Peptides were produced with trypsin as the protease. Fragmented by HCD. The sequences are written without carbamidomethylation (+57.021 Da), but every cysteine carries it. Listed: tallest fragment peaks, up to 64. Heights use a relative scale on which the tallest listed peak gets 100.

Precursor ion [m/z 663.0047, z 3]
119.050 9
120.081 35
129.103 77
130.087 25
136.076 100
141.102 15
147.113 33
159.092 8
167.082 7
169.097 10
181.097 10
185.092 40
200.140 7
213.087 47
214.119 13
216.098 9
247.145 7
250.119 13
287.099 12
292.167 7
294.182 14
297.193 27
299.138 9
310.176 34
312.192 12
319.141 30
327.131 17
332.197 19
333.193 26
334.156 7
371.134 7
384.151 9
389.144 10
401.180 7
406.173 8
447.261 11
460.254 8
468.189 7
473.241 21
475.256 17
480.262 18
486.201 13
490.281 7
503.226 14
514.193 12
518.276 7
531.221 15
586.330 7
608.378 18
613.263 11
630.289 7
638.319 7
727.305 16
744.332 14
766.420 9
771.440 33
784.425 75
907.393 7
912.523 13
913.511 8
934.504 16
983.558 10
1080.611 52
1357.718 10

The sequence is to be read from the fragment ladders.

Precursor (3+) at m/z 663.0047: neutral mass 1985.992 Da.

y ions in order from the C-terminus, measured from water plus a proton (19.018):
y1 147.113: +128.095 = K
y2 310.176: +163.063 = Y
y3 473.241: +163.065 = Y
y4 586.330: +113.089 = L/I
y6 784.425: +198.095 = perhaps P + T (order unknown)
y7 912.523: +128.098 = K
y8 983.558: +71.035 = A
y9 1080.611: +97.053 = P
y11 1357.718: +277.107 = perhaps N + Y (order unknown)
Step from the final y ion to the whole peptide (MH+): 629.28 = unidentified residues

b ions: N-terminus first, starting mass one proton (1.007):
b2 213.087: +212.080 = perhaps D + P (order unknown)
b3 327.131: +114.044 = N
b4 384.151: +57.020 = G
b5 531.221: +147.070 = F
b6 630.289: +99.068 = V
b7 744.332: +114.043 = N
b8 907.393: +163.061 = Y

Reading, N- to C-terminus: (212.080 Da)NGFVNYPAK(198.095 Da)LYYK (unresolved stretches are given as masses). L stands for leucine or isoleucine, which have the same mass.

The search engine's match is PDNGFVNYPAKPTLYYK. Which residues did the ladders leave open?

212.080 = PD (calculated 212.080)
198.095 = PT (calculated 198.100)
Calculated mass 1985.989 Da; observed 1985.992 Da.

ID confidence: secure, 99%
Interpreted peaks: 147.113 -> y1 +K | 310.176 -> y2 +Y | 473.241 -> y3 +Y | 586.330 -> y4 +L | 784.425 -> y6 +PT | 912.523 -> y7 +K | 983.558 -> y8 +A | 1080.611 -> y9 +P | 1357.718 -> y11 +NY | 213.087 -> b2 +PD | 327.131 -> b3 +N | 384.151 -> b4 +G | 531.221 -> b5 +F | 630.289 -> b6 +V | 744.332 -> b7 +N | 907.393 -> b8 +Y | 129.103 -> y1-H2O | 130.087 -> y1-NH3 | 292.167 -> y2-H2O | 766.420 -> y6-H2O | 514.193 -> b5-NH3 | 613.263 -> b6-NH3 | 727.305 -> b7-NH3 | 185.092 -> a2 | 299.138 -> a3 | 503.226 -> a5 | 141.102 -> internal PA-CO | 169.097 -> internal PA | 200.140 -> internal AK | 214.119 -> internal VN | 247.145 -> internal FV | 287.099 -> internal DNG | 294.182 -> internal PTL-H2O | 297.193 -> internal PAK | 312.192 -> internal PTL | 319.141 -> internal NGF | 460.254 -> internal YPAK | 475.256 -> internal PTLY | 608.378 -> internal PAKPTL | 638.319 -> internal PTLYY | 120.081 -> immonium F | 136.076 -> immonium Y